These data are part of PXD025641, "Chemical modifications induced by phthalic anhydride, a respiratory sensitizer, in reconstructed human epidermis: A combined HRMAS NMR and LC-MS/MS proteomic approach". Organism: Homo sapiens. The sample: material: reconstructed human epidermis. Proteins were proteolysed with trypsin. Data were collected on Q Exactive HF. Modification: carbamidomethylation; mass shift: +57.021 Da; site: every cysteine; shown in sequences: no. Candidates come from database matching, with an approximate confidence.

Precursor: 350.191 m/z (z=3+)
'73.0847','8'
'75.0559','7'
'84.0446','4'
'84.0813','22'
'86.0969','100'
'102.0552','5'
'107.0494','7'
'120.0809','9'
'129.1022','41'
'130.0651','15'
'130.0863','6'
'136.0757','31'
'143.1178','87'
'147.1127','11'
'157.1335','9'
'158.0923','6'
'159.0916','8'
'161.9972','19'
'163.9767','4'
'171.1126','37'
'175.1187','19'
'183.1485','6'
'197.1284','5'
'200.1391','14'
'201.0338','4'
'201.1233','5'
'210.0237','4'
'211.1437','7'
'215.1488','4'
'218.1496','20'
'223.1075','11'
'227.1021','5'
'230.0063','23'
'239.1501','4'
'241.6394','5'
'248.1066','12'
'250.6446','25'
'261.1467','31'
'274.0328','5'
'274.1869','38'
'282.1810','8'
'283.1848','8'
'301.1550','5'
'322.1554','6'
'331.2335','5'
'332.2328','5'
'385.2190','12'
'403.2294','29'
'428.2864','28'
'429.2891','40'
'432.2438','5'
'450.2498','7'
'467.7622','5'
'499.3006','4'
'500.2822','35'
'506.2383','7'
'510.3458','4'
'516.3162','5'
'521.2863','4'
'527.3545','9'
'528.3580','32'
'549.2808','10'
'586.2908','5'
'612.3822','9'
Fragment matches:
| m/z | ion |
|---|---|
| 84.04 | Imm-E-H2O |
| 84.08 | Imm-K-NH3 |
| 102.06 | Imm-E |
| 136.08 | Imm-Y |
| 158.09 | y1-NH3 |
| 159.09 | Imm-W |
| 175.12 | y1 |
| 200.14 | b2 |
| 241.64 | y4-H2O²⁺ |
| 250.64 | y4²⁺ |
| 274.19 | y2 |
| 385.22 | y3-H2O |
| 403.23 | y3 |
| 500.28 | y4 |
| 521.29 | a4 |
| 549.28 | b4 |
Peptide call: AKWYPEVR [99%]
Modified residues: none
Chemical formula: C50H73N13O12
Monoisotopic mass: 1047.5502 Da
Cleavages seen: 5 of 7
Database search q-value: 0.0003
Observed mass: 1047.551 Da
Order not shown by the fragments: A1-K2, W3-Y4